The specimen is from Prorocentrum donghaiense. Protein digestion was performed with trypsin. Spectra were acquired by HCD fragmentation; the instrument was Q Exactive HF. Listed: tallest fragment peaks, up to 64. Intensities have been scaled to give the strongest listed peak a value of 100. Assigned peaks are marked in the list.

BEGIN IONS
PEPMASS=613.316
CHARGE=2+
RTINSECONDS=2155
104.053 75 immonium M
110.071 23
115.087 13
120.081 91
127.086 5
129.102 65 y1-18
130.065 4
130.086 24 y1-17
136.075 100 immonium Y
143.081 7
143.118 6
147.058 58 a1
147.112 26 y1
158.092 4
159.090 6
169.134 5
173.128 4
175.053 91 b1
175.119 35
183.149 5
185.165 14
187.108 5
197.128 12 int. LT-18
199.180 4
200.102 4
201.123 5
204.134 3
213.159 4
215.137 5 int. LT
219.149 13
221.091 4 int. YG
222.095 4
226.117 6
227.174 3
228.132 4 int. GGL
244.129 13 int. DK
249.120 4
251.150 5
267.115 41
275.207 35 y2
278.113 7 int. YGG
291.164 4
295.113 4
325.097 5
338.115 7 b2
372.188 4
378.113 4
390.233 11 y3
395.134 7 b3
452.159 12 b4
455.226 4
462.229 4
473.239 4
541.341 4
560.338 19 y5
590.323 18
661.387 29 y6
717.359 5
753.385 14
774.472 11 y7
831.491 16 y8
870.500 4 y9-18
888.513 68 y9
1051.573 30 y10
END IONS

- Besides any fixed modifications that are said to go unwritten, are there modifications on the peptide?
  Yes; carbamylation on the N-terminus.

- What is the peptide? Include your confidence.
  1. (+43.01)-MYGGLTGLDKK - 85%
2. something unlisted - 15%

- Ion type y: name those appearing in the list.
  y1, y2, y3, y5, y6, y7, y8, y9 and y10.

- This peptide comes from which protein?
  phosphoglycerate mutase (2,3-diphosphoglycerate-dependent) (PCOR1329_LOCUS19983, A0ABN9REB1, Prorocentrum cordatum), residues 52 to 62.

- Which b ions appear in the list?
  b1, b2, b3 and b4.